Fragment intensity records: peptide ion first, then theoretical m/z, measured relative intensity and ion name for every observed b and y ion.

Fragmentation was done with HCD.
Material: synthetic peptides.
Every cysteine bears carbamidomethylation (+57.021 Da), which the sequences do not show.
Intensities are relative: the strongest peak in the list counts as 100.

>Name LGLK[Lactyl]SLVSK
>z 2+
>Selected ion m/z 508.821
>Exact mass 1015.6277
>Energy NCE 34
idx	m/z	rel_int	Annotation
1	147.113	17	y1
2	171.113	26	b2
3	234.145	53	y2
4	284.197	5	b3
5	333.213	24	y3
6	367.226	8	y6++
7	423.768	22	y7++
8	446.297	12	y4
9	452.279	7	y8++
10	484.313	5	b4
11	533.329	67	y5
12	571.345	9	b5
13	684.429	3	b6
14	733.445	76	y6
15	783.497	1	b7
16	846.529	28	y7
17	903.551	100	y8

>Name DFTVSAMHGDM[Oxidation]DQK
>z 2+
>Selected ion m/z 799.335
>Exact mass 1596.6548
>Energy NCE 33
idx	m/z	rel_int	Annotation
1	147.113	21	y1
2	263.103	100	b2
3	275.171	33	y2
4	364.150	82	b3
5	390.198	7	y3
6	423.674	6	y7++
7	463.219	6	b4
8	489.194	3	y8++
9	524.713	5	y9++
10	537.234	20	y4
11	550.251	6	b5
12	568.229	23	y10++
13	617.763	6	y11++
14	621.288	7	b6
15	652.261	7	y5
16	668.287	11	y12++
17	709.282	49	y6
18	741.821	5	y13++
19	752.328	2	b7
20	846.341	50	y7
21	889.387	9	b8
22	946.409	3	b9
23	977.382	29	y8
24	1048.419	21	y9
25	1061.436	13	b10
26	1135.451	65	y10
27	1208.471	5	b11
28	1234.519	14	y11
29	1323.498	16	b12
30	1335.567	8	y12
31	1451.557	3	b13

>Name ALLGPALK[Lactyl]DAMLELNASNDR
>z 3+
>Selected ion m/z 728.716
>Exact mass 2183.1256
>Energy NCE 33
idx	m/z	rel_int	Annotation
1	175.119	35	y1
2	185.128	27	b2
3	290.146	6	y2
4	298.213	7	b3
5	338.654	2	y6++
6	355.234	7	b4
7	395.196	2	y7++
8	404.189	11	y3
9	452.287	6	b5
10	476.279	4	b9++
11	491.221	47	y4
12	511.798	4	b10++
13	523.324	11	b6
14	562.258	48	y5
15	636.408	8	b7
16	676.301	100	y6
17	789.385	66	y7
18	836.524	9	b8
19	918.428	61	y8
20	951.551	13	b9
21	1022.588	31	b10
22	1031.512	35	y9
23	1153.629	21	b11
24	1162.552	12	y10
25	1233.589	7	y11
26	1266.713	3	b12
27	1348.616	11	y12
28	1395.755	2	b13
29	1548.732	5	y13

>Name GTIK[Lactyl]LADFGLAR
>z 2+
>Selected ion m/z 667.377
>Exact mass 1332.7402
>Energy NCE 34
idx	m/z	rel_int	Annotation
1	159.076	6	b2
2	175.119	23	y1
3	246.156	6	y2
4	272.160	8	b3
5	359.240	2	y3
6	375.201	1	y7++
7	416.262	10	y4
8	472.277	9	b4
9	531.801	3	y9++
10	563.330	52	y5
11	585.361	1	b5
12	588.343	1	y10++
13	678.357	28	y6
14	749.394	88	y7
15	862.478	100	y8
16	1062.594	54	y9
17	1175.678	6	y10

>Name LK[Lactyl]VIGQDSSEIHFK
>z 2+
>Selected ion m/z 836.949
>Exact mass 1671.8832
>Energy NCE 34
idx	m/z	rel_int	Annotation
1	147.113	8	y1
2	294.181	8	y2
3	314.207	100	b2
4	413.276	52	b3
5	431.240	27	y3
6	526.360	4	b4
7	544.324	9	y4
8	673.367	2	y5
9	680.349	2	y12++
10	760.399	4	y6
11	780.407	2	y13++
12	847.431	15	y7
13	962.458	12	y8
14	1090.516	5	y9
15	1147.538	56	y10
16	1260.622	46	y11
17	1359.690	39	y12

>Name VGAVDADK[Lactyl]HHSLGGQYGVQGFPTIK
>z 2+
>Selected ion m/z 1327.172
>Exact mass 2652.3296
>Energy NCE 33
idx	m/z	rel_int	Annotation
1	147.113	8	y1
2	157.097	5	b2
3	228.134	10	b3
4	260.197	17	y2
5	327.203	4	b4
6	361.245	5	y3
7	458.297	100	y4
8	605.366	11	y5
9	628.294	5	b7
10	662.387	16	y6
11	772.876	9	b15++
12	790.446	9	y7
13	844.941	5	y16++
14	854.408	9	b16++
15	882.919	20	b17++
16	932.453	9	b18++
17	946.536	7	y9
18	965.469	19	b9
19	996.482	8	b19++
20	1024.993	13	b20++
21	1098.527	11	b21++
22	1102.528	22	b10
23	1189.560	9	b11
24	1294.679	5	y12
25	1302.644	5	b12
26	1351.700	9	y13
27	1359.665	5	b13
28	1416.687	6	b14
29	1464.785	7	y14
30	1544.745	7	b15
31	1551.817	12	y15
32	1688.875	7	y16
33	1764.830	6	b17
34	1991.957	8	b19

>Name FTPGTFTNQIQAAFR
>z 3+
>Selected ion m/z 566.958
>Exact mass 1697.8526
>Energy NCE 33
idx	m/z	rel_int	Annotation
1	175.119	26	y1
2	249.123	26	b2
3	322.187	20	y2
4	393.224	19	y3
5	403.198	11	b4
6	464.262	41	y4
7	504.245	6	b5
8	592.320	100	y5
9	705.404	29	y6
10	833.463	11	y7
11	947.506	7	y8
12	1048.553	10	y9

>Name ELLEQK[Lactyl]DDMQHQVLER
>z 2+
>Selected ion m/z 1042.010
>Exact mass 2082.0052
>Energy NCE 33
idx	m/z	rel_int	Annotation
1	175.119	53	y1
2	243.134	100	b2
3	304.162	28	y2
4	356.218	19	b3
5	417.246	55	y3
6	516.314	31	y4
7	644.373	39	y5
8	781.432	61	y6
9	864.404	12	y13++
10	909.490	26	y7
11	920.947	13	y14++
12	1040.531	40	y8
13	1155.557	30	y9
14	1270.584	80	y10
15	1470.701	57	y11
16	1598.759	17	y12
17	1727.802	13	y13

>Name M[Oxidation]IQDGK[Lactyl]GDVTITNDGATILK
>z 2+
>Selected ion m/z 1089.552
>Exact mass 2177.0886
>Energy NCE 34
idx	m/z	rel_int	Annotation
1	147.113	26	y1
2	260.197	35	y2
3	261.127	54	b2
4	373.281	10	y3
5	389.185	47	b3
6	474.329	33	y4
7	504.212	26	b4
8	602.387	68	y6
9	717.414	21	y7
10	831.457	36	y8
11	932.505	92	y9
12	933.398	10	b8
13	1032.467	11	b9
14	1045.589	39	y10
15	1146.636	82	y11
16	1245.705	36	y12
17	1360.732	23	y13
18	1417.753	100	y14
19	1617.869	11	y15
20	1674.891	26	y16
21	1789.918	17	y17

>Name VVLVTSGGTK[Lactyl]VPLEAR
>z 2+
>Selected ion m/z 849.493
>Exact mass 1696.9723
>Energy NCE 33
idx	m/z	rel_int	Annotation
1	175.119	32	y1
2	199.144	83	b2
3	246.156	24	y2
4	312.228	71	b3
5	375.199	5	y3
6	411.297	8	b4
7	488.283	2	y4
8	512.344	4	b5
9	585.336	87	y5
10	684.404	23	y6
11	814.467	1	b9
12	884.520	16	y7
13	985.568	12	y8
14	1042.589	22	y9
15	1099.611	51	y10
16	1186.643	62	y11
17	1287.690	100	y12
18	1386.759	24	y13
19	1499.843	9	y14

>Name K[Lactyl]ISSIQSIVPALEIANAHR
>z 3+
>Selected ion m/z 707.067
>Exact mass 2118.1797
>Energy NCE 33
idx	m/z	rel_int	Annotation
1	175.119	17	y1
2	201.123	8	b3++
3	312.178	3	y2
4	314.207	14	b2
5	365.211	3	b6++
6	401.239	8	b3
7	408.727	5	b7++
8	497.258	6	y4
9	546.301	16	y10++
10	568.295	18	y5
11	601.356	5	b5
12	681.379	13	y6
13	729.414	3	b6
14	810.422	17	y7
15	816.446	8	b7
16	923.506	15	y8
17	929.530	3	b8
18	994.543	12	y9
19	1091.596	100	y10
20	1190.664	15	y11
21	1303.748	3	y12
22	1390.780	4	y13

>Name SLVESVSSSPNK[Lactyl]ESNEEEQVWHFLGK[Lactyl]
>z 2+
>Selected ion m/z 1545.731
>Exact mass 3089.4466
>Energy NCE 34
idx	m/z	rel_int	Annotation
1	110.071	17	imm. H
2	201.123	100	b2
3	276.155	32	y2
4	300.192	80	b3
5	429.234	42	b4
6	516.266	38	b5
7	536.308	27	y4
8	673.367	81	y5
9	859.446	50	y6
10	958.515	29	y7

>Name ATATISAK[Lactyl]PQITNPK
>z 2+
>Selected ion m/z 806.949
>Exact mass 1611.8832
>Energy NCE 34
idx	m/z	rel_int	Annotation
1	147.113	39	y1
2	173.092	37	b2
3	244.129	21	b3
4	244.166	35	y2
5	345.177	39	b4
6	358.208	19	y3
7	459.256	33	y4
8	499.287	4	y8++
9	572.340	15	y5
10	685.370	8	b13++
11	700.399	5	y6
12	771.430	4	y14++
13	797.452	100	y7
14	913.499	5	b9
15	997.568	19	y8
16	1068.605	18	y9
17	1155.637	49	y10

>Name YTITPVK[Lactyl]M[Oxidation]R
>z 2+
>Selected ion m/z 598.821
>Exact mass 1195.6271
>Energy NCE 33
idx	m/z	rel_int	Annotation
1	175.119	29	y1
2	265.118	41	b2
3	322.154	3	y2
4	359.699	39	y5++
5	410.223	9	y6++
6	479.250	7	b4
7	522.270	8	y3
8	576.303	2	b5
9	621.339	6	y4
10	718.392	100	y5
11	819.439	51	y6
12	932.523	25	y7
13	1033.571	4	y8